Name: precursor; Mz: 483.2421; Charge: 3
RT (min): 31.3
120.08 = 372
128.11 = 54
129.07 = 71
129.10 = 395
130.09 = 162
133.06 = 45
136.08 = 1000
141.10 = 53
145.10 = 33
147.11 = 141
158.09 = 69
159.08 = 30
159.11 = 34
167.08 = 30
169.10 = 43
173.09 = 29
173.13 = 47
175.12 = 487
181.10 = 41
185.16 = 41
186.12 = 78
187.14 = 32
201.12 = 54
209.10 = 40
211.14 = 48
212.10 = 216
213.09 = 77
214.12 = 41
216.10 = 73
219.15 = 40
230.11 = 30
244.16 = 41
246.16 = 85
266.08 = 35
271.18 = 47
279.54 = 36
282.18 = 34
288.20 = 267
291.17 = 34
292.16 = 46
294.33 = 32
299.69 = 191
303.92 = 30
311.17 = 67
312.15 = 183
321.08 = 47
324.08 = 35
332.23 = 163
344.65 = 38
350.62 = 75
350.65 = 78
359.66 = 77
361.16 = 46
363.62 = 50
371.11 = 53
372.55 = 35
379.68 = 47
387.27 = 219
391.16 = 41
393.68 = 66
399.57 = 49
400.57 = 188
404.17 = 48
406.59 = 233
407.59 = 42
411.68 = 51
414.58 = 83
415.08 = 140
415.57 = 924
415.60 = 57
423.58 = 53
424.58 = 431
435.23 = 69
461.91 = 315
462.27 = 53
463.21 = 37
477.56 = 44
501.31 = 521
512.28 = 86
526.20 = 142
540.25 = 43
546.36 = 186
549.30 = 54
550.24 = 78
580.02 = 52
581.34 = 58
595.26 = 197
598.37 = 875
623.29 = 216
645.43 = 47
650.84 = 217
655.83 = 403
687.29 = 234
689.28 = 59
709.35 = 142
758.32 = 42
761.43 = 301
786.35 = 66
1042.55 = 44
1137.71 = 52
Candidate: M(ox)GNRPDYPNVIR (very high)
Mods: oxidation on M1 | Mass error: +0.5 ppm | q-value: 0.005 | From protein: mRNA export factor GLE2 (GLE2, P40066) | Measured neutral mass: 1446.704 Da | Cleavage: one end was not made by the enzyme | Stretches of unproven order: G2-D6
What each peak is: 175.12 (y1), 288.20 (y2), 387.27 (y3), 501.31 (y4), 598.37 (y5), 299.69 (y5++), 761.43 (y6), 650.84 (y11++), 687.29 (b6), 158.09 (y1-NH3), 271.18 (y2-NH3), 581.34 (y5-NH3), 291.17 (y5-NH3++), 623.29 (b6-CH4SO), 786.35 (b7-CH4SO), 461.91 (precursor-CH4SO+++), 477.56 (precursor-NH3+++), 311.17 (PNV internal), 136.08 (Y immonium)

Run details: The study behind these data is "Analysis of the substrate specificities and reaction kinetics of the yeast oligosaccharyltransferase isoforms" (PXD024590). Material from Saccharomyces cerevisiae was analysed. The study compares the two isoforms of the yeast oligosaccharyltransferase complex, containing either Ost3p or Ost6p, purified from engineered strains that express only one isoform. Mass spectrometry of the purified complexes measured glycosylation site occupancy (after EndoH treatment) and site-specific glycan profiles on the complex glycoproteins Stt3p, Wbp1p and Ost1p. Kinetic assays with synthetic peptides and lipid-linked oligosaccharides were done separately by UPLC. Proteins were subjected to digestion with trypsin. Note that the data were acquired on Q Exactive with HCD fragmentation.